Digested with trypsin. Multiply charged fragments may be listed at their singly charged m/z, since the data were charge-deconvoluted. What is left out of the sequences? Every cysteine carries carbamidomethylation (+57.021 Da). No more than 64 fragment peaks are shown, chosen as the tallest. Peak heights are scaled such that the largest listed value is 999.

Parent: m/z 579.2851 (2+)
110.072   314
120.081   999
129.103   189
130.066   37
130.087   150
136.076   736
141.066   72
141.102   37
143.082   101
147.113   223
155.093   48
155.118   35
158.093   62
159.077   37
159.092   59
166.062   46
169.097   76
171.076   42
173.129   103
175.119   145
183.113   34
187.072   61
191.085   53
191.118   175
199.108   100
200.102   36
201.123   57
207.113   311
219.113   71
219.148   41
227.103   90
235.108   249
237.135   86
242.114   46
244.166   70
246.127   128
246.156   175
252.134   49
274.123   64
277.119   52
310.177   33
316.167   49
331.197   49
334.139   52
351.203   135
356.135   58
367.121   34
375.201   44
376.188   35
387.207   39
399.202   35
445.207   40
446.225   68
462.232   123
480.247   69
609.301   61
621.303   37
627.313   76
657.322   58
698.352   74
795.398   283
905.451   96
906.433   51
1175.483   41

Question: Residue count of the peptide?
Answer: It contains 10 residues.

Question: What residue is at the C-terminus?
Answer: Lysine (K).

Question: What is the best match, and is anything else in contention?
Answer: YAQPAFEGFK
Match confidence: 99%
Other contenders: n/a

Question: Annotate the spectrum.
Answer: 120.08 = imm F | 136.08 = imm Y | 207.11 = a(2) | 795.40 = y(7) | 235.11 = b(2) | 147.11 = y(1) | 129.10 = y(1)-H2O | 191.12 = internal-AF-CO | 130.09 = y(1)-NH3 | 351.20 = y(3) | 462.23 = y(8)^2 | 905.45 = y(8)-H2O | 627.31 = y(5) | 169.10 = internal-PA | 698.35 = y(6) | 219.11 = internal-AF | 480.25 = y(4) | 187.07 = internal-EG | 609.30 = y(5)-H2O | 334.14 = internal-FEG | 277.12 = internal-FE | 906.43 = y(8)-NH3 | 316.17 = internal-PAF | 445.21 = internal-PAFE | 159.08 = internal-EG-CO | 141.10 = internal-PA-CO | 200.10 = internal-AQ

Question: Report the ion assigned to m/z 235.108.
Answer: Identity of m/z 235.108: b(2) - the first 2 residues (YA), charge 1+.

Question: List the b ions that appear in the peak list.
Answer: b2.

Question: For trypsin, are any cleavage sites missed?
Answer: Count: 0.

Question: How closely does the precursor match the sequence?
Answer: The deviation from the calculated m/z of 579.2849 is +0.3 ppm.